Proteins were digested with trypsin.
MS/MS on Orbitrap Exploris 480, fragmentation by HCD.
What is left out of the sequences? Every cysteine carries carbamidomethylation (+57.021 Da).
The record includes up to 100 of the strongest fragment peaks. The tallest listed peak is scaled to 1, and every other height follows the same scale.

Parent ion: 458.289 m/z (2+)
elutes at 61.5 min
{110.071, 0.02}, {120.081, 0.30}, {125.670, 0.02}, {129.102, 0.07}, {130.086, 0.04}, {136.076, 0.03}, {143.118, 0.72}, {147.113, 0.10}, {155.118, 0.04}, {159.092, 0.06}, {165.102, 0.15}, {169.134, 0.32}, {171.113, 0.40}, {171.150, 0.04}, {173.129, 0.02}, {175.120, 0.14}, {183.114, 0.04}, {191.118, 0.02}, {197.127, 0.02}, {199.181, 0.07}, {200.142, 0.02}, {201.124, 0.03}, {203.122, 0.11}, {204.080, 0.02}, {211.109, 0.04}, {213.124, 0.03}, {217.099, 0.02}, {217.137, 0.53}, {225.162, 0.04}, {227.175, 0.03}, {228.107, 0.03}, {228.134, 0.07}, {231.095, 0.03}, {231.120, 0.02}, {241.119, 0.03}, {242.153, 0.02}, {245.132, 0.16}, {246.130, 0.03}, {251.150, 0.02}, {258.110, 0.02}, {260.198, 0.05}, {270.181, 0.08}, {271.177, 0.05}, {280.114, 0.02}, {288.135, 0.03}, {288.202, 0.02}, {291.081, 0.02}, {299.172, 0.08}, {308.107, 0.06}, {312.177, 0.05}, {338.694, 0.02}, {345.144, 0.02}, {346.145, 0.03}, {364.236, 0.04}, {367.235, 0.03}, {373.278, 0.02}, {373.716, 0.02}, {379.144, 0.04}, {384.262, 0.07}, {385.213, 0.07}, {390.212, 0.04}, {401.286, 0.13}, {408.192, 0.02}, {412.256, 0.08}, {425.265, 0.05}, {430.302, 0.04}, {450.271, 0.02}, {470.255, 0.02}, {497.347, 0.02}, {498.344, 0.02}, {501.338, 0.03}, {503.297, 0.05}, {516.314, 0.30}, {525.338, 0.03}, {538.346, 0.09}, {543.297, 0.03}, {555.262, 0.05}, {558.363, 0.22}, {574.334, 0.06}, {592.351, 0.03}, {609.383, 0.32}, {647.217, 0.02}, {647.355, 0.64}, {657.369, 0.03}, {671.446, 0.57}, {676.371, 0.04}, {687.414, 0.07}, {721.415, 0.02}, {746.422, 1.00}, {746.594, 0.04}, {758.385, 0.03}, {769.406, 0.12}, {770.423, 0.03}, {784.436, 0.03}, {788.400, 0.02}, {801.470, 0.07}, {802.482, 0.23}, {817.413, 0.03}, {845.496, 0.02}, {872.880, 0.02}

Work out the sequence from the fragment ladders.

The neutral mass is 914.563 Da for the 2+ precursor at m/z 458.289.

y ions, from the C-terminus, starting at water plus a proton (19.018):
y1 147.113: +128.095 = K
y2 260.198: +113.085 = L/I
y3 373.278: +113.080 = L/I
y4 430.302: +57.024 = G
y5 501.338: +71.036 = A
y6 558.363: +57.025 = G
y7 671.446: +113.083 = L/I
y8 802.482: +131.036 = M
What remains between the final y ion and the whole peptide (MH+)? 113.09 = L/I

b series | from N-terminus | start H+ (1.007):
b2 245.132: +244.125 = a gap consistent with F + P, or L/I + M
b? 543.297: +298.165 = an unassigned stretch
Interval from the last b ion to the full peptide (MH+ less H2O): 354.26 = an unassigned stretch

Result: IMLGAGLIK, 914.562 Da (calculated). The mass differences alone cannot distinguish L from I.

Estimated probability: 0.99
Assignments:
mz,ion
671.446,y7
217.137,a2
802.482,y8
558.363,y6
245.132,b2
147.113,y1
299.172,internal LGAG
129.102,y1-H2O
260.198,y2
430.302,y4
130.086,y1-NH3
501.338,y5
543.297,b6
373.278,y3